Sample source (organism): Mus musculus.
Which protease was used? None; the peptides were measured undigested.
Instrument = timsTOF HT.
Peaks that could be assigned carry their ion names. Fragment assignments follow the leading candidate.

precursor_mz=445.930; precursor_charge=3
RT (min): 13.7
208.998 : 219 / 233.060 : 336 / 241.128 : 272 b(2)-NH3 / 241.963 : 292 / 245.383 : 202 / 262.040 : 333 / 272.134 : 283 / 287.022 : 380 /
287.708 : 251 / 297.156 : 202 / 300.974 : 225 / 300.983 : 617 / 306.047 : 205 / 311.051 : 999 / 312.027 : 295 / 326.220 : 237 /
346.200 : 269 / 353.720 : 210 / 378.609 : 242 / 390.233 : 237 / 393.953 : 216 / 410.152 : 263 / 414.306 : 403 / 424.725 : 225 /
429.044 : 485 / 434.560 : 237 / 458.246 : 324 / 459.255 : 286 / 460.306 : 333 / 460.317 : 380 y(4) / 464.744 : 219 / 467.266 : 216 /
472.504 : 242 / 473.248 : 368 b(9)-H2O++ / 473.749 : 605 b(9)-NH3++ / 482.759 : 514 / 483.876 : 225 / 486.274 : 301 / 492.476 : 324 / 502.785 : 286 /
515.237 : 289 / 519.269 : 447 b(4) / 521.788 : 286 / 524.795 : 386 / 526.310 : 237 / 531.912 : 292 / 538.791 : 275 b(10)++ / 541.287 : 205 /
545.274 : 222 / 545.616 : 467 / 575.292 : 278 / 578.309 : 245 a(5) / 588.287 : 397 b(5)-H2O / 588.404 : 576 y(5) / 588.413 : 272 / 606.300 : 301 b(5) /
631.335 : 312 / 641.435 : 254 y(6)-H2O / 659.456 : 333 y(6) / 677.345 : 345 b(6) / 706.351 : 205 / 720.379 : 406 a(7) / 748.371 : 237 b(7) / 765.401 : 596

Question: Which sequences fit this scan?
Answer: {"TRNFSAAKSLLK": "firm"}

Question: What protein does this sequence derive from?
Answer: Calcium/calmodulin-dependent protein kinase type II subunit delta (Camk2d, Q6PHZ2), residues 311 to 322.

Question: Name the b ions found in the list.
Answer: b4, b5, b6, b7 and b10.